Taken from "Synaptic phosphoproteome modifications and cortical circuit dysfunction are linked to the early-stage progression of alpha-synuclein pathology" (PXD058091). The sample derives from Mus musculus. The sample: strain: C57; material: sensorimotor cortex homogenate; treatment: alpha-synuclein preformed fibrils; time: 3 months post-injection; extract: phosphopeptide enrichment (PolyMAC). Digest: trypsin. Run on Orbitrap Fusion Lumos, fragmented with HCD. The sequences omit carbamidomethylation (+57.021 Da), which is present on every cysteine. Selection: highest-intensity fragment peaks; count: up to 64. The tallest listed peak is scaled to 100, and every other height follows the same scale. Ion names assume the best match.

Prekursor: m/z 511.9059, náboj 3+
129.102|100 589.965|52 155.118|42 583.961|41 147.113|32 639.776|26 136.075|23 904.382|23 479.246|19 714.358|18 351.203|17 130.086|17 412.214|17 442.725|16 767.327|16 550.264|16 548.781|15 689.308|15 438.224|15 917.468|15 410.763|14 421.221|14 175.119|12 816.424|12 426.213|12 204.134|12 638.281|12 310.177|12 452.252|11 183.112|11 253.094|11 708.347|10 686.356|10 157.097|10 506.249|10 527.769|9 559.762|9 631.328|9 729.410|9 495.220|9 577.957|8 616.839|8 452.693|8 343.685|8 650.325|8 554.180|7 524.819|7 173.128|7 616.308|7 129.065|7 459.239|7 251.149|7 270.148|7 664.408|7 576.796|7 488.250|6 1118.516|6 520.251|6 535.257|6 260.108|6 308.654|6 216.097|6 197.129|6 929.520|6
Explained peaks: 147.113 y1+ +K | 204.134 y2+ +G | 351.203 y3+ +F | 638.281 y6+ +GDD | 767.327 y7+ +E | 904.382 y8+ +H | 452.693 y8++ | 1118.516 y10+ +TL | 559.762 y10++ | 639.776 y11++ +C | 689.308 y12++ +V | 157.097 b2+ +GV | 130.086 y1-NH3+ | 129.102 a2+
Leading candidate: GVVCTLHEGDDFGK
Estimated confidence: near certain
Theoretical neutral mass: 1532.6929 Da | Protein: Rap guanine nucleotide exchange factor 4 (Rapgef4, Q9EQZ6) | Taxon: Mus musculus